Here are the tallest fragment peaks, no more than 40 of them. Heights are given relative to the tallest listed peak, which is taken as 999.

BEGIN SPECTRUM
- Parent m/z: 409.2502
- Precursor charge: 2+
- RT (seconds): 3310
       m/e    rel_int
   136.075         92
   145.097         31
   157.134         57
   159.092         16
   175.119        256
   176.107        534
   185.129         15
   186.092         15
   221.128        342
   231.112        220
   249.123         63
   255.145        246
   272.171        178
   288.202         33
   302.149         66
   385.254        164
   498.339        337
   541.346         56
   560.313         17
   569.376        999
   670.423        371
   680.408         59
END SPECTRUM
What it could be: {"FTALLPR": "near certain"}
Modifications: none | Molecular formula: C39H64N10O9 | Precursor mass error: +0.1 ppm | Cleavages seen: 6 of 6 | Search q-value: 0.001 | Precursor neutral mass: 816.486 Da
Ion assignments: 157.134: internal AL-CO, 175.119: y1, 185.129: internal AL, 221.128: a2, 231.112: b2-H2O, 249.123: b2, 255.145: y2-NH3, 272.171: y2, 302.149: b3-H2O, 385.254: y3, 498.339: y4, 569.376: y5, 670.423: y6

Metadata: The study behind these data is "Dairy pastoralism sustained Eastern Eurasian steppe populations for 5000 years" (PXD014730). Ancient dental calculus from individuals at archaeological sites in the Eastern Eurasian steppe was analysed by shotgun proteomics to detect dietary milk proteins. The aim was to date the onset of ruminant and horse dairying across about 5000 years. The sample: organism: Homo sapiens (ancient); material: dental calculus; extract: demineralized, SP3 protein extraction. Enzyme: trypsin. Source instrument: Q Exactive.